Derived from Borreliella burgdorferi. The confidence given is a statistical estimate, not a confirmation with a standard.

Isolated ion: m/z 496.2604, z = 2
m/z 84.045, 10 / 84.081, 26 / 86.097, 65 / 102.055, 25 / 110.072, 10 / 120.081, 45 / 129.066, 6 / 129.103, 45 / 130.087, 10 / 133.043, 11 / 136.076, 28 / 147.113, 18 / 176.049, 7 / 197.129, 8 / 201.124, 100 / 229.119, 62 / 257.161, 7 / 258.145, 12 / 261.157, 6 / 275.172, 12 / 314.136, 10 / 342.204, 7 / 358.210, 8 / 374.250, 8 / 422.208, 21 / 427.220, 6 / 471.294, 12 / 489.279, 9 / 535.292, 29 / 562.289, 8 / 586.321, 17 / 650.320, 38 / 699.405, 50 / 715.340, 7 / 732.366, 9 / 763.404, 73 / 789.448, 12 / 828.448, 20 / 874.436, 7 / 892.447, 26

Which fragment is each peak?
147.11: y1 +K, 275.17: y2 +Q, 422.21: y3 +M[Oxidation], 535.29: y4 +L, 650.32: y5 +D, 763.40: y6 +L, 892.45: y7 +E, 229.12: b2 +VE, 342.20: b3 +L, 129.10: y1-H2O, 130.09: y1-NH3, 257.16: y2-H2O, 258.15: y2-NH3, 358.21: y3-CH4SO, 471.29: y4-CH4SO, 586.32: y5-CH4SO, 699.41: y6-CH4SO, 828.45: y7-CH4SO, 874.44: y7-H2O, 201.12: a2, 84.05: immonium E-H2O, 84.08: immonium K-NH3, 86.10: immonium L/I, 102.06: immonium E

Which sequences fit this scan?
VELDLM[Oxidation]QK
Probability correct: 99%

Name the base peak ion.
Ion: a2. m/z: 201.124. Corresponds to the first 2 residues (VE), charge 1+, minus CO.

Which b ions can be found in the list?
b2 and b3.

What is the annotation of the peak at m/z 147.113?
m/z 147.113 is due to y1, that is, the last residue (K), charge 1+.

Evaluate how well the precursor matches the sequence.
Theoretical m/z = 496.2601, thus error = +0.7 ppm.